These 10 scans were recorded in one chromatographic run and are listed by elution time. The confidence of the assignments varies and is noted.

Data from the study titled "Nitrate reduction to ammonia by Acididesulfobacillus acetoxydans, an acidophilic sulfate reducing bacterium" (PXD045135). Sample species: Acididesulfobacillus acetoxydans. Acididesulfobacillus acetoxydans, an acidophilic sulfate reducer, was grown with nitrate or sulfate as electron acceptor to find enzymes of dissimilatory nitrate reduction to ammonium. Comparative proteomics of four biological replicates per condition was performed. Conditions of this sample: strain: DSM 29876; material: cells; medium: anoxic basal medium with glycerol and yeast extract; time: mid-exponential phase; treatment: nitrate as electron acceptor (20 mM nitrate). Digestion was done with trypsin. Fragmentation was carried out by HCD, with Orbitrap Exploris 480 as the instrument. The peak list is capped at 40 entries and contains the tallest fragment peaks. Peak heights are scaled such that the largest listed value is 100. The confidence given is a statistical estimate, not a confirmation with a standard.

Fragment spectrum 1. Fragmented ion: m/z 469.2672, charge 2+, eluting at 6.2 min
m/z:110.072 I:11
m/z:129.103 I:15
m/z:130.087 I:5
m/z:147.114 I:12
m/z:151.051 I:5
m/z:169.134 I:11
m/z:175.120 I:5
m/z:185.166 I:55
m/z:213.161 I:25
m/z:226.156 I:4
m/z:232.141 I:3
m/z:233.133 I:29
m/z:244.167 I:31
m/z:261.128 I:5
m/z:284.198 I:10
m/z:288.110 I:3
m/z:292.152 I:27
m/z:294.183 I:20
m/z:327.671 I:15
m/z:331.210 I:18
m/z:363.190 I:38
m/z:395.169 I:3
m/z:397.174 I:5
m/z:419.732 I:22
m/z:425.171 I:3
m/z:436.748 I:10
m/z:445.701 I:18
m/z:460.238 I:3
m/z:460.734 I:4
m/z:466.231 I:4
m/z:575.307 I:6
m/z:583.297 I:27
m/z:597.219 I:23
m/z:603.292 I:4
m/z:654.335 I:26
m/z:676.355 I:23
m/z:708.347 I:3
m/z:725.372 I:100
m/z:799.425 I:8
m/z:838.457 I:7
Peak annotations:
ion	m/z
imm(H)	110.072
y1	175.120
a2	185.166
b2	213.161
y2	232.141
b3	284.198
y5++	292.152
y6++	327.671
y3	331.210
y7++	363.190
int AAHD	395.169
y8++	419.732
y5	583.297
y6	654.335
y7-NH3	708.347
y7	725.372
y8	838.457
Candidate sequences:
  VIAAHDVGR, probability 0.95

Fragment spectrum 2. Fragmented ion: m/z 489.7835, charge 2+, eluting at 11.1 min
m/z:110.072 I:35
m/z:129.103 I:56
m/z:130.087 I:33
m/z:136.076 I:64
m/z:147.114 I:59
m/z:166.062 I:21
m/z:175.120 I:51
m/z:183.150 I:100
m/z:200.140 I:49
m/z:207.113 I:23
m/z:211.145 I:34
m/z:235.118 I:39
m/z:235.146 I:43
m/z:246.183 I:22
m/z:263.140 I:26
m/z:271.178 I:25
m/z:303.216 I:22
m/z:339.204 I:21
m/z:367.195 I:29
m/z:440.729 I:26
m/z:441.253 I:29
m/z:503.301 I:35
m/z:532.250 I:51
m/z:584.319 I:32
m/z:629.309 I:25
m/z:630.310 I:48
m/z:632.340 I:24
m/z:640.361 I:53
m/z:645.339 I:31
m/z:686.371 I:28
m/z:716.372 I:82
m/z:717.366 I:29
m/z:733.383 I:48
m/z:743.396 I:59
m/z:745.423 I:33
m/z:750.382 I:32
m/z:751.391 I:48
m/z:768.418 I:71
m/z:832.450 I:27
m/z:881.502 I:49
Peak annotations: none made
Candidate sequences: no confident match

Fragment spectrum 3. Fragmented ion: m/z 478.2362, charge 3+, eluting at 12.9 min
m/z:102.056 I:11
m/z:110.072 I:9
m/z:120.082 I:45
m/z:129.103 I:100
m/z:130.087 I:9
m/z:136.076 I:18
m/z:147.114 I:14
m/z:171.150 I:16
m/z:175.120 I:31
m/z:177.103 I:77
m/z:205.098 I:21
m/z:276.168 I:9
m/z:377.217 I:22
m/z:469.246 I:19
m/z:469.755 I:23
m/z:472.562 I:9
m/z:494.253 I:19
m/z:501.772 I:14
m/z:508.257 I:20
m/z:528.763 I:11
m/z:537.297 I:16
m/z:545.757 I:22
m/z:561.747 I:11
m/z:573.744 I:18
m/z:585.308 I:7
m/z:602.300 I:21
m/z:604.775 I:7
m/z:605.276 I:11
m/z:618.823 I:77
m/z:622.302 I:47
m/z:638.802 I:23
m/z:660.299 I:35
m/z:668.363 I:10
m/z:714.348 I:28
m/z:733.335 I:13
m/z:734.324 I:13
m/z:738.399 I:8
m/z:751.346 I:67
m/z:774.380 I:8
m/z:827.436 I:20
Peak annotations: none made
Candidate sequences: unidentified

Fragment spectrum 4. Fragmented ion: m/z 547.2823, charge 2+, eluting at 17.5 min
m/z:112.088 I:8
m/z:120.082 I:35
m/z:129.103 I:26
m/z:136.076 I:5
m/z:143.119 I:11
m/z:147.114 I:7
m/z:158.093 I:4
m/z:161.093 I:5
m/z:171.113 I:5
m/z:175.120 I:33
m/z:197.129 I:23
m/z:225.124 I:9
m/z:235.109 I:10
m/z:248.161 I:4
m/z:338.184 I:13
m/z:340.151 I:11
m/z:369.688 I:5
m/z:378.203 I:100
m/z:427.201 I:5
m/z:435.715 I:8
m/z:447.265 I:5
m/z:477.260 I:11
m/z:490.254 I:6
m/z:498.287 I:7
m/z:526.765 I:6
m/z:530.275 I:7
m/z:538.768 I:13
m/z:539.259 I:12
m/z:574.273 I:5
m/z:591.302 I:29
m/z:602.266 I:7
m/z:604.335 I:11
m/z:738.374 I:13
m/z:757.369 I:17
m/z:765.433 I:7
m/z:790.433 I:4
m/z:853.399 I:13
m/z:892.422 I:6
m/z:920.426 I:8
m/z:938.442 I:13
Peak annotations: none made
Candidate sequences: unknown

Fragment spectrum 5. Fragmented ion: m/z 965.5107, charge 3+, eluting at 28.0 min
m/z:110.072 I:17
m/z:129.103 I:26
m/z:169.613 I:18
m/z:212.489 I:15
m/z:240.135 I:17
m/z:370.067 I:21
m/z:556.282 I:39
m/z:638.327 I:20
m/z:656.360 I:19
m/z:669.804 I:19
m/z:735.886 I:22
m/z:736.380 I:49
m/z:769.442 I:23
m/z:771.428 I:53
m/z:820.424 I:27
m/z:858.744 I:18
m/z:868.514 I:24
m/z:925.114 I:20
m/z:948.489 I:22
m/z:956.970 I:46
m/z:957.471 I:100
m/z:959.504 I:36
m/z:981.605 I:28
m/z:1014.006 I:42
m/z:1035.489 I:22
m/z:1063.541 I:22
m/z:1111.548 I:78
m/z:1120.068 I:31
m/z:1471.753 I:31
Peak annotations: none made
Candidate sequences: unassigned

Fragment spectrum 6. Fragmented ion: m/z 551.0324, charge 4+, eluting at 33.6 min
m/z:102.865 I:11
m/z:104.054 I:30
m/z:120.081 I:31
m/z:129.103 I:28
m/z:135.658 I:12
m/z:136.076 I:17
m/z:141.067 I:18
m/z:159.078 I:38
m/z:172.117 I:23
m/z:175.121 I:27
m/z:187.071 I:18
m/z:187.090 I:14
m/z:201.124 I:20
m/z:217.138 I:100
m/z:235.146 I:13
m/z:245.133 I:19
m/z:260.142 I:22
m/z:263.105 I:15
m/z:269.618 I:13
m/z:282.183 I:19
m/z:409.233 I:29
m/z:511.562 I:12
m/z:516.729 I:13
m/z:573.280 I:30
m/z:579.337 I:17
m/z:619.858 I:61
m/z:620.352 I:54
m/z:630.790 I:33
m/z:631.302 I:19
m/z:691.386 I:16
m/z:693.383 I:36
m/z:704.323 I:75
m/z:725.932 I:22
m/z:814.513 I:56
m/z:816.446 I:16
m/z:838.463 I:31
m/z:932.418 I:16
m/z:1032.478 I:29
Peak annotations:
ion	m/z
a2	159.078
y1	175.121
b2	187.071
y3	409.233
y5	579.337
y6	693.383
Candidate sequences:
  GESDSDAHELVLAALNGLPHR, probability 0.90

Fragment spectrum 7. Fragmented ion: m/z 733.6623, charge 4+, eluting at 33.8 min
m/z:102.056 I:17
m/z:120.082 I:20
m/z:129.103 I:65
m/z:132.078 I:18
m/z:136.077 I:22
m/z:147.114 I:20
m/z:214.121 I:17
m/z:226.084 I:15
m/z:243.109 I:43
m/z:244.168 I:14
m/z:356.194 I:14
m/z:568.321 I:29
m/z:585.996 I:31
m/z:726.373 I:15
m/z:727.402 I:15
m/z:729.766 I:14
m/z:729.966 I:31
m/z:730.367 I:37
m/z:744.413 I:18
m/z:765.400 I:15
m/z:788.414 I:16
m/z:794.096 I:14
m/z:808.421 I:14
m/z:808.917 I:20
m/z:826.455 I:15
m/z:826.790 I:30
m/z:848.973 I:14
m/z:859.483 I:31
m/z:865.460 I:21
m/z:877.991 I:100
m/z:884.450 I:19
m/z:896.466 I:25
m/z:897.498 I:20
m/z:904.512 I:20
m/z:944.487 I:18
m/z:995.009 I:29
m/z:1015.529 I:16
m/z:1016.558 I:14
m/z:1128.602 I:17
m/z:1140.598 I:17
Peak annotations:
ion	m/z
imm(E)	102.056
y1-H2O	129.103
y1	147.114
b2-NH3	226.084
b2	243.109
b3	356.194
y24+++	826.455
y24+++ iso1	826.790
y25+++	859.483
b8-H2O	865.460
y9	944.487
y10	1015.529
y20-NH3++	1016.558
y11	1128.602
Candidate sequences:
  NQIVVVDDERPIIGAALLATGHSLNSTK, probability 0.90

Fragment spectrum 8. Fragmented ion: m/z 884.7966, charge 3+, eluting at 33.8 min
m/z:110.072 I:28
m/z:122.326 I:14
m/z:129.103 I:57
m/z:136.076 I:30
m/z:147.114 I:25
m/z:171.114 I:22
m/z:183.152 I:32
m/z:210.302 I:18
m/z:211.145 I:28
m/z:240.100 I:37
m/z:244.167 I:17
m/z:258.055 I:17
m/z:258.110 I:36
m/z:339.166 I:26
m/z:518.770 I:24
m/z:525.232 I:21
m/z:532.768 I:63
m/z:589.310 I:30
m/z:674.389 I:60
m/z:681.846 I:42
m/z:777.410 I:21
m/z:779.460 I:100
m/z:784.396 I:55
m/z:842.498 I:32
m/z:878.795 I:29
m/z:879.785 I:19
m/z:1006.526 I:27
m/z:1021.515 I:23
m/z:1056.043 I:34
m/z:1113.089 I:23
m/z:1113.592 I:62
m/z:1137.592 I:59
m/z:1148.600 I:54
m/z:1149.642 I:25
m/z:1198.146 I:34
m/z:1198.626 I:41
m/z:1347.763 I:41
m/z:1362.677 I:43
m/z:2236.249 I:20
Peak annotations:
ion	m/z
imm(H)	110.072
y1-H2O	129.103
y1	147.114
b2-H2O	240.100
b2	258.110
b3-H2O	339.166
b5-H2O	525.232
y8	842.498
parent-H2O+++	878.795
y20++	1113.089
y21++	1148.600
y22++	1198.146
Candidate sequences:
  EQVADVFTDHLGRINDPDIASLVK, probability 0.60

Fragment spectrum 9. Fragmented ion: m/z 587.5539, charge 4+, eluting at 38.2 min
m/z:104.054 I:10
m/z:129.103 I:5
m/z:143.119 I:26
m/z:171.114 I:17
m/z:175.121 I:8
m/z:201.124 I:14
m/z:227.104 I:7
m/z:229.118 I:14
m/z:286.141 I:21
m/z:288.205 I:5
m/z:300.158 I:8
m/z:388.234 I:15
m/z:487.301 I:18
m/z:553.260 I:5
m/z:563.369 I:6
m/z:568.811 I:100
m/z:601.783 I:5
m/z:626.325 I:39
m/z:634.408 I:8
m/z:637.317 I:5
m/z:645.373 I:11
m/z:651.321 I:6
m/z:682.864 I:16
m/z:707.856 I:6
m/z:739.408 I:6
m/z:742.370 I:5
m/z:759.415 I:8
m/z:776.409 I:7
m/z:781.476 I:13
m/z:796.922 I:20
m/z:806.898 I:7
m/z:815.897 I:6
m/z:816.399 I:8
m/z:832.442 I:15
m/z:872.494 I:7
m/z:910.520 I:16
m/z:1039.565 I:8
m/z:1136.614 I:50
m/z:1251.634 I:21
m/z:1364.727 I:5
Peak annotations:
ion	m/z
imm(M)	104.054
y1	175.121
y4	388.234
y5	487.301
b10++	553.260
b11++	601.783
b12++	651.321
b13++	707.856
b14-H2O++	742.370
b15-H2O++	806.898
b15++	815.897
b15++ iso1	816.399
Candidate sequences:
  MVNIAMHGHNPVLSEMVVAAAR, probability 0.90
Another precursor seems to contribute: VADLLDPEEFAFKLR (3+, m/z 588.32): b2 171.114, b3 286.141, y2 288.205, y4 563.369, y5 634.408, y6 781.476, y7 910.520, y8 1039.565, y9 1136.614, y11 1364.727

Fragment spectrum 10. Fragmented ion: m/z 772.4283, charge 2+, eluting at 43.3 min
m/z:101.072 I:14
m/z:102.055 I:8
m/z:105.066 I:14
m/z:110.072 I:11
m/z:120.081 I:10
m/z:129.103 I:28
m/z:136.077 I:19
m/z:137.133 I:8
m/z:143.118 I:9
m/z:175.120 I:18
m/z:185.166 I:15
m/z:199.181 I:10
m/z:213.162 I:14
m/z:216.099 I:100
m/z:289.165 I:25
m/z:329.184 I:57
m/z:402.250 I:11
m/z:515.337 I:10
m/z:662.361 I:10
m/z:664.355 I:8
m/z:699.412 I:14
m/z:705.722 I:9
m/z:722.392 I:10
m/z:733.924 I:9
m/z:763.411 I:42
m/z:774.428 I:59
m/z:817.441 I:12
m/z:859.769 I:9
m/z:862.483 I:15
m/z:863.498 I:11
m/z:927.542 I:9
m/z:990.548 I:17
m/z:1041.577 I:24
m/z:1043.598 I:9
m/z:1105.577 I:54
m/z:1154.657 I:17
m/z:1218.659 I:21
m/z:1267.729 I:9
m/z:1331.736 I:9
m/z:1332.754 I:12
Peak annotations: none made
Candidate sequences: no peptide assigned